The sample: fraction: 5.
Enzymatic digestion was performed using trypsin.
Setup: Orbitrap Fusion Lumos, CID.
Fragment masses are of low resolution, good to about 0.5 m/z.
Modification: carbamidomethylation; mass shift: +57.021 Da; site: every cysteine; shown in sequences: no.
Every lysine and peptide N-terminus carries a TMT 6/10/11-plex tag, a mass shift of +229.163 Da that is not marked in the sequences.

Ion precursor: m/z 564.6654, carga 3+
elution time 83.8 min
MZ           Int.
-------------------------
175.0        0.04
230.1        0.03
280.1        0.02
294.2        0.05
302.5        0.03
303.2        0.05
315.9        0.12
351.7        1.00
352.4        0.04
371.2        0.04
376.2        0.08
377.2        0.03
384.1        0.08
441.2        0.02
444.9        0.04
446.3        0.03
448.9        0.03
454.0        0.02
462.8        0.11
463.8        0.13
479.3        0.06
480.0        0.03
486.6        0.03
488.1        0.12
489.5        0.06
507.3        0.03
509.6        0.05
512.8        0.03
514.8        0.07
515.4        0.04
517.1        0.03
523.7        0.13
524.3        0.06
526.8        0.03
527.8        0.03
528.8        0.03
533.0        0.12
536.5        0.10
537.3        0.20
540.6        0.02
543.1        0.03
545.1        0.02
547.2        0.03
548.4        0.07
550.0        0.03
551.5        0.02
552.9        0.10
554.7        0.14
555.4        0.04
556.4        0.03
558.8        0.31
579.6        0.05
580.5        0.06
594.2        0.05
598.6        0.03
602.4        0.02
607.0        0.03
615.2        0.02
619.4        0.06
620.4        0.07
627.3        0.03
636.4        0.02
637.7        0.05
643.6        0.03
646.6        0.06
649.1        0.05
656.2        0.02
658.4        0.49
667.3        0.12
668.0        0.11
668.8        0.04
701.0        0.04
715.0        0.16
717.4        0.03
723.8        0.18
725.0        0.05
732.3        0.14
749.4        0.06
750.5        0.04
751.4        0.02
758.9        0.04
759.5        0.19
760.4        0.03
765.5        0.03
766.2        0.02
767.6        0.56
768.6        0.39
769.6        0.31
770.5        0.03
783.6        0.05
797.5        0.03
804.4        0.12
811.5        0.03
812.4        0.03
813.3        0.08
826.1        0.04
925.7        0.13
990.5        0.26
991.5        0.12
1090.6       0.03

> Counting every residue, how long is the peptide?
It has 11 residues.

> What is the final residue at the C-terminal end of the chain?
The residue is arginine (R).

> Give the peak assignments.
y1	175.0
y4	446.3
y7	717.4
y8	804.4
y9	990.5
b2++	351.7
b4++	488.1
b5++	523.7
b8++	667.3
b9++	723.8
b10++	759.5
b8-H2O++	658.4
b9-H2O++	715.0
precursor-H2O+++	558.8
y9 isotope	991.5

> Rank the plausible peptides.
KDWSALSSLAR
Conf.: very strong
Could also be: none found